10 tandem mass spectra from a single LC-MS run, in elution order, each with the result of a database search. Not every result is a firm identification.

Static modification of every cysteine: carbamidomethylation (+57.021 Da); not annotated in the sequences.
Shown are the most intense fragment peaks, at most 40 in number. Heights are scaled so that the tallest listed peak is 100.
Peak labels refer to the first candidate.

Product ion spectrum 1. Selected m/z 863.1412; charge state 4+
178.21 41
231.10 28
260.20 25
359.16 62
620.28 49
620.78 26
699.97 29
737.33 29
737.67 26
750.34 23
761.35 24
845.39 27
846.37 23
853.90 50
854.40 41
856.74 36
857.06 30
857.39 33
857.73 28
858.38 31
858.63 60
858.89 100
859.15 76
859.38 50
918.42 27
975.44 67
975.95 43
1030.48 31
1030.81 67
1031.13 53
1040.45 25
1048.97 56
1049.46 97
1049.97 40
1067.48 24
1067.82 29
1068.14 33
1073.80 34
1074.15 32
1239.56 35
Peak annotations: 918.42 = y17(2+), 975.44 = y18(2+) +N, 1048.97 = y19(2+) +M[Oxidation], 699.97 = y19(3+), 737.33 = y20(3+) +I, 761.35 = y21(3+) +A, 857.06 = y24(3+) +SEA, 1030.81 = y29(3+), 1073.80 = y30(3+) +E, 231.10 = b2 +TE, 1239.56 = b12, 620.28 = b12(2+), 750.34 = b14(2+) +IM[Oxidation], 1040.45 = y19-NH3(2+) or y19-H2O(2+), 1067.82 = y30-H2O(3+) or y30-NH3(3+), 858.63 = parent-H2O(4+)
Proposed peptides:
- TEEPTVHSSEAAIM[Oxidation]NNSQGDGEHFAHPPSEVK selected as M+1 [likely, 80%]
- TEEPTVHSSEAAIM[Oxidation]N[Deamidated]NSQGDGEHFAHPPSEVK [long shot, 5%]
Deamidation and a 13C precursor both add about 1 Da.

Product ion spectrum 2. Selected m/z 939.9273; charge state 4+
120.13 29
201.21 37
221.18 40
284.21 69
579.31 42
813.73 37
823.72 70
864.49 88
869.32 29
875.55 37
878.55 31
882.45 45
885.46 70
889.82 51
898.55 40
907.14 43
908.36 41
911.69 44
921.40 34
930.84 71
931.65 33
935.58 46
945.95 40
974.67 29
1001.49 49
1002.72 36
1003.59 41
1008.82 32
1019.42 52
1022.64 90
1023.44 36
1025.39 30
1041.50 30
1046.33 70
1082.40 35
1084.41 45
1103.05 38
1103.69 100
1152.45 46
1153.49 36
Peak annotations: 1019.42 = y8, 823.72 = y20(3+), 1003.59 = y25(3+), 1022.64 = y26(3+) +G, 1046.33 = y27(3+) +A, 1084.41 = y28(3+) +N, 1152.45 = y30(3+) +FG, 201.21 = b2 +LS, 974.67 = y24(3+) or y16-H2O(2+), 120.13 = immonium F
Proposed peptides:
- LSTFGNAGSSHLDYPKDSDLM[Oxidation]EAFHCNQTQVNR selected as M+1 [likely, 75%]
- LSTFGN[Deamidated]AGSSHLDYPKDSDLM[Oxidation]EAFHCNQTQVNR [long shot, 10%]
Deamidation and a 13C precursor both add about 1 Da.

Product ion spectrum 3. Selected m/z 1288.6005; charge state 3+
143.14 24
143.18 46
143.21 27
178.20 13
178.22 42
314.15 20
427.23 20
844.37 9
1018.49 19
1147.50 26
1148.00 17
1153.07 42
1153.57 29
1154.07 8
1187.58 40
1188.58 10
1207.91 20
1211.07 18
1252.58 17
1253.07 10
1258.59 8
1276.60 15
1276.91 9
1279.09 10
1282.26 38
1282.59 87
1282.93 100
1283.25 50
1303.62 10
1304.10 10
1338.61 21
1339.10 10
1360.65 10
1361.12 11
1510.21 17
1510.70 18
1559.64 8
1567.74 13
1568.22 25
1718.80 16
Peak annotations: 1187.58 = y11, 1258.59 = y12 +A, 1018.49 = y20(2+), 1153.07 = y23(2+) +PTA, 1211.07 = y24(2+) +D, 1304.10 = y26(2+) +AD, 1361.12 = y27(2+) +N, 1510.70 = y30(2+) +GEL, 1568.22 = y31(2+) +N[Deamidated], 1718.80 = y34(2+) +NST, 1207.91 = y36(3+) +AL, 314.15 = b3 +NQA, 427.23 = b4 +L, 844.37 = b8, 1147.50 = b23(2+), 1252.58 = b25(2+) +PI, 1338.61 = b27(2+) +TA, 1282.59 = parent-H2O(3+), 1188.58 = y11 M+1
Proposed peptides:
- NQALNSTN[Deamidated]GELNADDPTAGHSNAPITAPAEVEVADETK selected as M+1 [toss-up, 55%]
- NQALNSTN[Deamidated]GELN[Deamidated]ADDPTAGHSNAPITAPAEVEVADETK [long shot, 15%]
- NQALNSTN[Deamidated]GELNADDPTAGHSN[Deamidated]APITAPAEVEVADETK [long shot, 5%]

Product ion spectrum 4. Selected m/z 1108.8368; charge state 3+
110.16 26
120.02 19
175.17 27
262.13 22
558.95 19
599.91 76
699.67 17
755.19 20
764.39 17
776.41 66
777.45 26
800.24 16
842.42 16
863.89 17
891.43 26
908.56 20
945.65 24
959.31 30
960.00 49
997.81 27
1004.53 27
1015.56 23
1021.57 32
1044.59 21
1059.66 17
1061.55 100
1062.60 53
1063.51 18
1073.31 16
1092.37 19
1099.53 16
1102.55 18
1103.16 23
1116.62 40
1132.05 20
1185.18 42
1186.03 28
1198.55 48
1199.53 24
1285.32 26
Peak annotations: 175.17 = y1 +R, 776.41 = y7, 891.43 = y8 +D, 1004.53 = y9 +L, 1061.55 = y10 +G, 1198.55 = y11 +H, 599.91 = y11(2+), 764.39 = y14(2+) +ETV, 800.24 = y15(2+) +A, 1015.56 = y19(2+), 1073.31 = y20(2+) +D, 1116.62 = y21(2+) +S, 1185.18 = y22(2+) +H, 1285.32 = y24(2+) +SI, 997.81 = y28(3+), 1021.57 = y29(3+) +A, 1059.66 = y30(3+) +N, 262.13 = b2 +FN, 842.42 = b8, 1092.37 = b10 +IH, 1132.05 = b21(2+), 755.19 = b7 or b21(3+), 1044.59 = y10-NH3 or b30-H2O(3+), 1102.55 = parent-H2O(3+), 110.16 = immonium H, 120.02 = immonium F, 777.45 = y7 M+1, 1062.60 = y10 M+1, 1199.53 = y11 M+1
Proposed peptides:
- FNADSGYSIHSDSESQAETVHGLDGCASLLR selected as M+1 [near certain, 99%]
Mods: only the fixed ones
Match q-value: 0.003
Order not shown by the fragments: D4-Y7, S13-Q16, E18-V20, G25-L30

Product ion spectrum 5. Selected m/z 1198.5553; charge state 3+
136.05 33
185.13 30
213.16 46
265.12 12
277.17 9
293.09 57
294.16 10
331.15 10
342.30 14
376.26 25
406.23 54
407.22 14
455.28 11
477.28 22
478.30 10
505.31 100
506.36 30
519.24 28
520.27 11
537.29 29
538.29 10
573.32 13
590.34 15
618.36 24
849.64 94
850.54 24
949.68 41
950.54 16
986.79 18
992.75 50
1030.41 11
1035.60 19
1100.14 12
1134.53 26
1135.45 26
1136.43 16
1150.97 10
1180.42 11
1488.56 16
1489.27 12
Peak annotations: 537.29 = y4, 849.64 = y16(2+), 949.68 = y18(2+) +AE, 1035.60 = y20(2+) +GD, 1100.14 = y21(2+) +E, 1150.97 = y22(2+) +T, 1488.56 = y28(2+), 992.75 = y28(3+), 1030.41 = y29(3+) +I, 213.16 = b2 +VL, 376.26 = b3 +Y, 505.31 = b4 +E, 618.36 = b5 +I, 519.24 = y4-H2O, 185.13 = a2, 477.28 = a4, 590.34 = a5, 136.05 = immonium Y, 506.36 = b4 M+1, 538.29 = y4 M+1
Proposed peptides:
- VLYEIPDTYAQTEGDAEPPRPDAGGPNSDFNTR selected as M+1 [likely, 70%]
- VLYEIPDTYAQ[Deamidated]TEGDAEPPRPDAGGPNSDFNTR [long shot, 15%]
Deamidation and a 13C precursor both add about 1 Da.

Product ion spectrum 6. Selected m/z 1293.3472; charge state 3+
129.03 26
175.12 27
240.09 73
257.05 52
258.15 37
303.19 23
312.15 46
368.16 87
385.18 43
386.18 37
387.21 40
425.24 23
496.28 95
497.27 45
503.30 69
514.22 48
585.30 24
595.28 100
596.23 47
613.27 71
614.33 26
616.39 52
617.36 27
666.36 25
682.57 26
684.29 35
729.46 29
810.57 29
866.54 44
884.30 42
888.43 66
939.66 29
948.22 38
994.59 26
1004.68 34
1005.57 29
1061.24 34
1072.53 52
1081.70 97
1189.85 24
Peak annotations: 175.12 = y1 +R, 303.19 = y2 +Q, 503.30 = y4 +SL, 616.39 = y5 +L, 729.46 = y6 +L, 866.54 = y7 +H, 994.59 = y8 +Q, 682.57 = y11(2+) +LQQ, 810.57 = y13(2+) +QQ, 948.22 = y15(2+) +QM[Oxidation], 1004.68 = y16(2+) +L, 1061.24 = y17(2+) +L, 514.22 = b4, 613.27 = b5 +V, 684.29 = b6 +A, 240.09 = b2-H2O, 368.16 = b3-H2O, 595.28 = b5-H2O, 666.36 = b6-H2O, 585.30 = a5, 596.23 = b5-H2O M+1, 614.33 = b5 M+1, 617.36 = y5 M+1
Proposed peptides:
- EQQQVATQQLAFQQQLLQM[Oxidation]QQLQQQHLLSLQR selected as M+1 [likely, 80%]

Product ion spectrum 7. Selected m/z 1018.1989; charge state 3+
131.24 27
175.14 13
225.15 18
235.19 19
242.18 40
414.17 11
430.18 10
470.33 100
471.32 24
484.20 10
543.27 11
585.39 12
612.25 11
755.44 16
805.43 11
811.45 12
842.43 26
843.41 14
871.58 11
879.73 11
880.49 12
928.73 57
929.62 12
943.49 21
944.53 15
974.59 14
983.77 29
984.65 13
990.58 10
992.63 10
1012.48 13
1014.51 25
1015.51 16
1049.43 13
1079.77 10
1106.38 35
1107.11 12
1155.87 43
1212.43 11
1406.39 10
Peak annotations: 943.49 = y8, 928.73 = y17(2+), 992.63 = y18(2+) +Q, 755.44 = b10, 470.33 = b12(2+) +AL, 990.58 = b22(2+), 1049.43 = b13-H2O, 944.53 = y8 M+1
Proposed peptides:
- SAPGAASAAAALKQLGDSPAEDKSSFKPYSK selected as M+2 [toss-up, 50%]
- EHRPLAQPACLTFWYHGSLRSPGTLR selected as M+2 [long shot, 10%]
Different peptides fit this precursor.

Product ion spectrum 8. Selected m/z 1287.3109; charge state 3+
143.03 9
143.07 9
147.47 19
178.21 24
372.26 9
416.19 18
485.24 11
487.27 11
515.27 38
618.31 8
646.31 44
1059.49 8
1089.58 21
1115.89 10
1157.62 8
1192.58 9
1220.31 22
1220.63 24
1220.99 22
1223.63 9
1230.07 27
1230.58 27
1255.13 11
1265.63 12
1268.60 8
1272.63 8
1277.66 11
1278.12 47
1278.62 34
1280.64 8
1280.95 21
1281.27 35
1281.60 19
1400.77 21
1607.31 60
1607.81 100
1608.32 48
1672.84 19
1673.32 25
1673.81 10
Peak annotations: 372.26 = y3 +PKK, 487.27 = y4 +D, 1089.58 = y10, 1400.77 = y13 +PTI, 1272.63 = y23(2+), 1607.81 = y30(2+), 1673.32 = y31(2+) +M, 1115.89 = y31(3+), 1192.58 = y33(3+) +MV, 143.07 = b4(2+), 416.19 = b5 +M, 515.27 = b6 +V, 646.31 = b7 +M, 1230.07 = b24(2+), 1278.12 = b25(2+) +P, 1220.31 = y22-H2O(2+), 618.31 = a7, 1059.49 = b21(2+) or y19(2+), 1281.27 = parent-H2O(3+)
Proposed peptides:
- AGGVMVMPEGADTVSRPSPDYPMLPTIPLSAFSDPKK selected as M+1 [very likely, 90%]
Mods: none
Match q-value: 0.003
Order not shown by the fragments: A1-V4, P8-V14, S15-L24, T26-I27, P28-S33, P35-K37

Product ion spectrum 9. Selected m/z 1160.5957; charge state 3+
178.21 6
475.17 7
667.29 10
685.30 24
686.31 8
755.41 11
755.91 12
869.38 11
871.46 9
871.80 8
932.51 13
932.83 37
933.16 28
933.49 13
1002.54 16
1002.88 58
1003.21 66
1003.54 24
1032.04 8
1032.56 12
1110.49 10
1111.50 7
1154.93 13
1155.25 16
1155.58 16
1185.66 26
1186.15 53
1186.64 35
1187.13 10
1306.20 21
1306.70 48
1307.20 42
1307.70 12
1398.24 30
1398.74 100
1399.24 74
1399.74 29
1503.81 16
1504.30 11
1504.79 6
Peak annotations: no ion series assigned
Proposed peptides: no peptide assigned

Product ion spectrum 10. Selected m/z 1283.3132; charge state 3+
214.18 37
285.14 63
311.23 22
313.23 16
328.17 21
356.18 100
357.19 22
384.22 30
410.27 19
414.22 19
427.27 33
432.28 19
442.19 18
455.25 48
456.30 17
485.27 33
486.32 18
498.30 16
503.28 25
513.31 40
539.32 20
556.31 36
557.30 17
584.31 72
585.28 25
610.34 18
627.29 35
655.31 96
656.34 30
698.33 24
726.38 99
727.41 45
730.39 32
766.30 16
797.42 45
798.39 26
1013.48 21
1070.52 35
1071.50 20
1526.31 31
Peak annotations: 432.28 = y4, 503.28 = y5 +A, 730.39 = y7 +QV, 1013.48 = y10 +PAD, 1070.52 = y11 +G, 214.18 = b3 +AAA, 285.14 = b4 +A, 356.18 = b5 +A, 455.25 = b6 +V, 584.31 = b7 +E, 655.31 = b8 +A, 726.38 = b9 +A, 797.42 = b10 +A, 414.22 = y4-H2O, 485.27 = y5-H2O, 427.27 = a6, 556.31 = a7, 328.17 = a5 or b8(2+), 357.19 = b5 M+1, 456.30 = b6 M+1, 656.34 = b8 M+1, 727.41 = b9 M+1, 798.39 = b10 M+1, 1071.50 = y11 M+1
Proposed peptides:
- AAAAAVEAAAPM[Oxidation]GALWGLVHDFVVGQQEGPADQVAADVK selected as M+1 [likely, 80%]

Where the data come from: Conditions of this sample: run type: standard; material: synthetic tryptic peptide pool. MS instrument: Orbitrap Fusion ETD | fragmentation: HCD. Expect fragment mass errors of up to 0.5 m/z. The sample consists of synthetic peptides.